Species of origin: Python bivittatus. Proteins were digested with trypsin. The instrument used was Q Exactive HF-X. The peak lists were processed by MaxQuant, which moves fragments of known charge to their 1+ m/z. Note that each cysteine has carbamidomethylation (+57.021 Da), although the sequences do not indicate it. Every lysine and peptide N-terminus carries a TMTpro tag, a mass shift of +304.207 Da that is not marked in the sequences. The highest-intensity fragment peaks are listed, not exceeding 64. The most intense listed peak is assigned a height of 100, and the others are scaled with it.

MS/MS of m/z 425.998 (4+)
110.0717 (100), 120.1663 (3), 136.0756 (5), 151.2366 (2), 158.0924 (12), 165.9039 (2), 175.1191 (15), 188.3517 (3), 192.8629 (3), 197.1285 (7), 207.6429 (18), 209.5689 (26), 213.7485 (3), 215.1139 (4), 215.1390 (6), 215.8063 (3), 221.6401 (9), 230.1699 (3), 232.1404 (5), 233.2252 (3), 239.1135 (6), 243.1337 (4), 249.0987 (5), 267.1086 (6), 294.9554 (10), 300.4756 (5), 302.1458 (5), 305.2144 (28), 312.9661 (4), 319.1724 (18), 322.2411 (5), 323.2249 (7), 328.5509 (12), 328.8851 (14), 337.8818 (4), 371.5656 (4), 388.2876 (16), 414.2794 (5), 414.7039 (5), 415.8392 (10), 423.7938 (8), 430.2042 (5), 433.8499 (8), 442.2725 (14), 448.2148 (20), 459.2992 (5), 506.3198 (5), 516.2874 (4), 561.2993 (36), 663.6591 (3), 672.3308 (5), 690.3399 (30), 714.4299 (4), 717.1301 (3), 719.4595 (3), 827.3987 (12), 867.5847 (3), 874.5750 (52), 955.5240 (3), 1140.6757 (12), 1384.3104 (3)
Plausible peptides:
#1 HKHEIESGR, 99%
PTMs: only the fixed ones
Calculated monoisotopic mass: 1699.9615 Da
Matched intensity: 66%
Bonds covered: 8 of 8
Neutral mass: 1699.963 Da
Residues the ladder does not order: none
Interpreted peaks:
y1 +R: 175.1191
y2 +G: 232.1404
y3 +S: 319.1724
y4 +E: 448.2148
y5 +I: 561.2993
y6 +E: 690.3399
y7 +H: 827.3987
b1 +H: 442.2725
b1 2+: 221.6401
b2 +K: 874.5750
b3 2+ +H: 506.3198
b3 3+: 337.8818
b4 +E: 1140.6757
y1-NH3: 158.0924
y2-NH3: 215.1139
y3-NH3: 302.1458
y4-H2O: 430.2042
y6-H2O: 672.3308
a1: 414.2794
internal-EI-CO: 215.1390
internal-HE-CO: 239.1135
internal-EI: 243.1337
internal-HE-H2O: 249.0987
internal-HE: 267.1086
H immonium: 110.0717
intact tag: 305.2144